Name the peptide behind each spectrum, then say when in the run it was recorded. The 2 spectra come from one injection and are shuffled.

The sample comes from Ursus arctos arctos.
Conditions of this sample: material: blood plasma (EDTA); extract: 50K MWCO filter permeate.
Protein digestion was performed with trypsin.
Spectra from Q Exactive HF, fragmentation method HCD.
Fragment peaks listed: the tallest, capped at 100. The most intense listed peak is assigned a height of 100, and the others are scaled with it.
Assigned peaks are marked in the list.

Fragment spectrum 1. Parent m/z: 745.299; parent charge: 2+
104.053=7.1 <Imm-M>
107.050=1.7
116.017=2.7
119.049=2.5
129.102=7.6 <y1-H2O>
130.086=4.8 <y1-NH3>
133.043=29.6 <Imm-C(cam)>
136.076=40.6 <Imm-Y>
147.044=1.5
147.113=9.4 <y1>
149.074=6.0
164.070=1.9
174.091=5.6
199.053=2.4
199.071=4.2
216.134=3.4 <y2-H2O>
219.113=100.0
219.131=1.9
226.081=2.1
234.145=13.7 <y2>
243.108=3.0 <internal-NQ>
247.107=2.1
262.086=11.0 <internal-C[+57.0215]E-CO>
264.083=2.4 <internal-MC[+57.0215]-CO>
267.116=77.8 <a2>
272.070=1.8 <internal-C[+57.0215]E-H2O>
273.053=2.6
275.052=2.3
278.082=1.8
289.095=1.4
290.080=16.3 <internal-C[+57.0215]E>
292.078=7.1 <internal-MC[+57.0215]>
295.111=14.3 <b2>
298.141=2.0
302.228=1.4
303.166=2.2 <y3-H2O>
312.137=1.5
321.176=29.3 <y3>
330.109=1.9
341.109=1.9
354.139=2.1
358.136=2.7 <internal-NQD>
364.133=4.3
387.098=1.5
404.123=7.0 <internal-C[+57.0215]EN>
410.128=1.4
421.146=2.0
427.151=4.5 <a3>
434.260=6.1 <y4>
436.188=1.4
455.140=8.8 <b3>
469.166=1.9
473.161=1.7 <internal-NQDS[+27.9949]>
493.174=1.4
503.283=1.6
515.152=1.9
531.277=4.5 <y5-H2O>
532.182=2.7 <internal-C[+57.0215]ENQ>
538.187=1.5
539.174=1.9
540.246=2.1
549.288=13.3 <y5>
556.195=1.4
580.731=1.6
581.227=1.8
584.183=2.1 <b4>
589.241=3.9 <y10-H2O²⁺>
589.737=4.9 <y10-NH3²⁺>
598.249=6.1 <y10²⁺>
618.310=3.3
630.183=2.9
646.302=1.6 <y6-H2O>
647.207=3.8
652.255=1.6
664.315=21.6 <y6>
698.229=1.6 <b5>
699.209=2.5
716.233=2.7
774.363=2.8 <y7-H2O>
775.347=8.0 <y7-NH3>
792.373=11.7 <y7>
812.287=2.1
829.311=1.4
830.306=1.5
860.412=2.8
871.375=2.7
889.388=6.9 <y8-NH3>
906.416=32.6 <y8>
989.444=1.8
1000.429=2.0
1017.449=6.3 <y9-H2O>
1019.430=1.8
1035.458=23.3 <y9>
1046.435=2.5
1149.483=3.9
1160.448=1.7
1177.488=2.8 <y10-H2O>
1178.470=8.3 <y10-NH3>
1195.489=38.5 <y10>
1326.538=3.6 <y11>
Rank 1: YMC[+57.0215]ENQDS[+27.9949]ISSK, probability 90%
Retention time: 20.0 min

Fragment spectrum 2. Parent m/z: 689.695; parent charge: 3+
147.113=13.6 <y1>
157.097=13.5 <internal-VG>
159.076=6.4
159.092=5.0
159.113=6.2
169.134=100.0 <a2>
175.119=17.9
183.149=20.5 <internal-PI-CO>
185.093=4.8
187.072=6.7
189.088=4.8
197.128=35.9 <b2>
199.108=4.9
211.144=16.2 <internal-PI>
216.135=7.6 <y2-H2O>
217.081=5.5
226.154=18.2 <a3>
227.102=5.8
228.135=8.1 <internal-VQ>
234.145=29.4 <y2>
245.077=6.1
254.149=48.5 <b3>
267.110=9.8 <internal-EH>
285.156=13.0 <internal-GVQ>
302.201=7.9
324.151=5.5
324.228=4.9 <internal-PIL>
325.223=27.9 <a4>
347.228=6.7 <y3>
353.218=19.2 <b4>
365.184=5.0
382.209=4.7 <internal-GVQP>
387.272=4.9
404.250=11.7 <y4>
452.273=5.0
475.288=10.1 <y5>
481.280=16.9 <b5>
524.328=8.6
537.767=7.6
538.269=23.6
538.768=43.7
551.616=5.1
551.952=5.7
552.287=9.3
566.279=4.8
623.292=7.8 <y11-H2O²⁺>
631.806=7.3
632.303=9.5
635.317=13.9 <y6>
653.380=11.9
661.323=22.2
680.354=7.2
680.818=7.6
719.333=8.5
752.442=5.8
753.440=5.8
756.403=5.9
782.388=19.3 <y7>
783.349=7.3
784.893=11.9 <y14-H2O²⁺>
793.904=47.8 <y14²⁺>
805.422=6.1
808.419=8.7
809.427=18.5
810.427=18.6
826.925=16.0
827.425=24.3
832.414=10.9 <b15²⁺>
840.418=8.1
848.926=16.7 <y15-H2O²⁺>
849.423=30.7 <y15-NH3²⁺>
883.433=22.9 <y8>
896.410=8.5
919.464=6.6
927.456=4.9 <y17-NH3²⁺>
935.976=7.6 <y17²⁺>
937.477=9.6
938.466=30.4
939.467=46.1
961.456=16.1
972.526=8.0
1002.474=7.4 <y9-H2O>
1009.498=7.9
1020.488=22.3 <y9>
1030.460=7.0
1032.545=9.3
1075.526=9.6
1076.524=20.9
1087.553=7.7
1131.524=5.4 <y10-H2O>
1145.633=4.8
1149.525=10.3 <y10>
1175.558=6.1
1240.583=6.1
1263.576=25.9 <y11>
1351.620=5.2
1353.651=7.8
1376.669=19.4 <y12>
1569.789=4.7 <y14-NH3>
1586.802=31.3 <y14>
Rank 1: PVGVQPILNEHTFC[+57.0215]AGLSK, probability 99%
Retention time: 30.3 min